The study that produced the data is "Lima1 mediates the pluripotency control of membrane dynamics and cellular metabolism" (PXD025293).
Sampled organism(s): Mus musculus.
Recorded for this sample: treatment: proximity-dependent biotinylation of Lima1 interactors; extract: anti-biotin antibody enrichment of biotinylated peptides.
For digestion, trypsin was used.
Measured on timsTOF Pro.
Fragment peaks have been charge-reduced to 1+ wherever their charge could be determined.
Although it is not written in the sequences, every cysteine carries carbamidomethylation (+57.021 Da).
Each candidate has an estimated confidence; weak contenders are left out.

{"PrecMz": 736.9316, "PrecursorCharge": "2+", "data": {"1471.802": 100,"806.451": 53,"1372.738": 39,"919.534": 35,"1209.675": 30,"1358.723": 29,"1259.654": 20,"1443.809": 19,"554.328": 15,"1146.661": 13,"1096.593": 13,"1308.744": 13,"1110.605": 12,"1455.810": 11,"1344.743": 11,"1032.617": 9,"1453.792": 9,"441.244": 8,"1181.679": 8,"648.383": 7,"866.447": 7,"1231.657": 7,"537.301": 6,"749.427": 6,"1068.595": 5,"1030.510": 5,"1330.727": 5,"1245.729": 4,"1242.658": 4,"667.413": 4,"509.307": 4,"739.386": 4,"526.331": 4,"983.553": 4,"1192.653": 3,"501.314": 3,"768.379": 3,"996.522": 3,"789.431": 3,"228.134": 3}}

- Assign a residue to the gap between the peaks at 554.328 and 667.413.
  The gap amounts to 113.085; the matching residue is leucine or isoleucine (L/I) at residue mass 113.084.

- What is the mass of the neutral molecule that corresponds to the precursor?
  The expression (m/z − 1.00728) × 2 evaluates to 1471.849 Da.

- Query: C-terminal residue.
  R = arginine.

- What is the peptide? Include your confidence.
  1. INVNLIGTFNVIR 0.99

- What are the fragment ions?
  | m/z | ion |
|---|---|
| 501.314 | y4 |
| 648.383 | y5 |
| 749.427 | y6 |
| 806.451 | y7 |
| 919.534 | y8 |
| 1032.617 | y9 |
| 1146.661 | y10 |
| 1245.729 | y11 |
| 228.134 | b2 |
| 441.244 | b4 |
| 554.328 | b5 |
| 667.413 | b6 |
| 789.431 | y7-NH3 |
| 537.301 | b5-NH3 |
| 526.331 | a5 |

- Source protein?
  3-hydroxyacyl-CoA dehydrogenase type-2 (Hsd17b10, O08756), residues 118 to 130.

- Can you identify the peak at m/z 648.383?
  The m/z 648.383 peak is y5, meaning the last 5 residues (FNVIR), charge 1+.